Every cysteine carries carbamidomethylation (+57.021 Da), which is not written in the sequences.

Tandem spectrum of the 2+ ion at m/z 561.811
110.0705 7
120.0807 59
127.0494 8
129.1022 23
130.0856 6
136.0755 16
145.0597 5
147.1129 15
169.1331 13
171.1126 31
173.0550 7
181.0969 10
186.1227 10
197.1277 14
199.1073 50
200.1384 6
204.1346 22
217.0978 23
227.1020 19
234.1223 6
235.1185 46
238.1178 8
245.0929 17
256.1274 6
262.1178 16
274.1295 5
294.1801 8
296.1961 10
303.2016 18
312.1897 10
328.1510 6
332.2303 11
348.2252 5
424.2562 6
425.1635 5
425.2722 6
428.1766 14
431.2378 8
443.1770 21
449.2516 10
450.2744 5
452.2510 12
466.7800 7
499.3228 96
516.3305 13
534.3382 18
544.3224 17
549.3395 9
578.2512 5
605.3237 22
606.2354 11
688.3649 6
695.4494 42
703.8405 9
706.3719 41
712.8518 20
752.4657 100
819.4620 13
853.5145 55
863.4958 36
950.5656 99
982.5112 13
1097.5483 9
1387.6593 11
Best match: GDPTGPVPVVGK
Conf.: 99%
Modifications: none | Formula: C50H83N13O16 | Monoisotopic mass: 1121.6081 Da | Explained intensity: 46% | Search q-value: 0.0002 | Neutral mass: 1121.607 Da
Interpreted peaks:
ion	m/z
y1-H2O	129.1022
y1-NH3	130.0856
a2	145.0597
y1	147.1129
b2	173.0550
y2-H2O	186.1227
y2	204.1346
PTG-H2O internal	238.1178
PTG internal	256.1274
PVP internal	294.1801
VPV internal	296.1961
y3	303.2016
y7++	348.2252
b5	428.1766
PTGPV internal	452.2510
y10-H2O++	466.7800
y5	499.3228
PVPVVG internal	549.3395
y7	695.4494
y8	752.4657
y9	853.5145
y10	950.5656

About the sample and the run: Conditions of this sample: material: cells. The peptides result from digestion with trypsin. MS instrument: Orbitrap Fusion Lumos.